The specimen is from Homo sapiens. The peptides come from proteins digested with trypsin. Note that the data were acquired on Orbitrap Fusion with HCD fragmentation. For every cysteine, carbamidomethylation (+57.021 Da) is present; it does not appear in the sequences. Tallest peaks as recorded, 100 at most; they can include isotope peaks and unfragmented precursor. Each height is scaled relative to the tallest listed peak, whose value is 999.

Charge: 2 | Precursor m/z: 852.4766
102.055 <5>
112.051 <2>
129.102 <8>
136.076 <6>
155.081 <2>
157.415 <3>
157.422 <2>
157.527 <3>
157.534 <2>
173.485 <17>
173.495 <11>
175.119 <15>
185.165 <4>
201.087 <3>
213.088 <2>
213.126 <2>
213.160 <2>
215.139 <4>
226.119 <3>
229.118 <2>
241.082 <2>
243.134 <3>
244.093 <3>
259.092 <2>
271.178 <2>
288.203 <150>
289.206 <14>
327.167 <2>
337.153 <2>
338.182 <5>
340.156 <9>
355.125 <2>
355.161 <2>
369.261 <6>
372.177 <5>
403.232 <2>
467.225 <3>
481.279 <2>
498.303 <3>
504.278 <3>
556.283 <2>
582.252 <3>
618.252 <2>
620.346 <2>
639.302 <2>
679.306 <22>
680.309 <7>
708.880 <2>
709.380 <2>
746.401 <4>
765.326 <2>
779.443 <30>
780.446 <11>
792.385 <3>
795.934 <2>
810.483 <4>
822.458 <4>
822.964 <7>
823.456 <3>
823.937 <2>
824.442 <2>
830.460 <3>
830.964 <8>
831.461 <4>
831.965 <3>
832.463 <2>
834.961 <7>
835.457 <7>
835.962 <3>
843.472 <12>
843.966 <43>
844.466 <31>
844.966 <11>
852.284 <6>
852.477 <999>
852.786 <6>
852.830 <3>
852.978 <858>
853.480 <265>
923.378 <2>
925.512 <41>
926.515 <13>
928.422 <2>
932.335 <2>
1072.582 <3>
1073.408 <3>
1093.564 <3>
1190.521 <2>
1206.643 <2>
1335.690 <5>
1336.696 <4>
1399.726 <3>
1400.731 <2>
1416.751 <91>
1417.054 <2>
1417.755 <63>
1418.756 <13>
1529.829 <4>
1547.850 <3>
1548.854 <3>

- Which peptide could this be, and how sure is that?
  LVREIAQDFKTDLR
Probability: 0.99

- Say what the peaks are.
  175.12 (y1) | 288.20 (y2) | 403.23 (y3) | 504.28 (y4) | 779.44 (y6) | 1093.56 (y9) | 1206.64 (y10) | 1335.69 (y11) | 746.40 (y12++) | 795.93 (y13++) | 213.16 (b2) | 369.26 (b3) | 498.30 (b4) | 810.48 (b7) | 925.51 (b8) | 1072.58 (b9) | 1416.75 (b12) | 708.88 (b12++) | 1529.83 (b13) | 271.18 (y2-NH3) | 481.28 (b4-NH3) | 1399.73 (b12-NH3) | 185.17 (a2) | 843.47 (parent-H2O++) | 843.97 (parent-NH3++) | 852.48 (parent++) | 215.14 (int. EI-CO) | 229.12 (int. DL) | 243.13 (int. EI) | 244.09 (int. QD) | 102.06 (immonium E) | 289.21 (y2 13C) | 709.38 (b12++ 13C) | 780.45 (y6 13C) | 844.47 (parent-NH3++ 13C) | 844.97 (parent-NH3++ 13C2) | 852.98 (parent++ 13C) | 853.48 (parent++ 13C2) | 926.52 (b8 13C) | 1336.70 (y11 13C) | 1400.73 (b12-NH3 13C) | 1417.76 (b12 13C) | 1418.76 (b12 13C2)

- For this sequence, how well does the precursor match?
  From the calculated m/z, 852.4756, an error of +1.2 ppm follows.

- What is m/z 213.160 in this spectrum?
  m/z 213.160 represents b2, namely the first 2 residues (LV), charge 1+.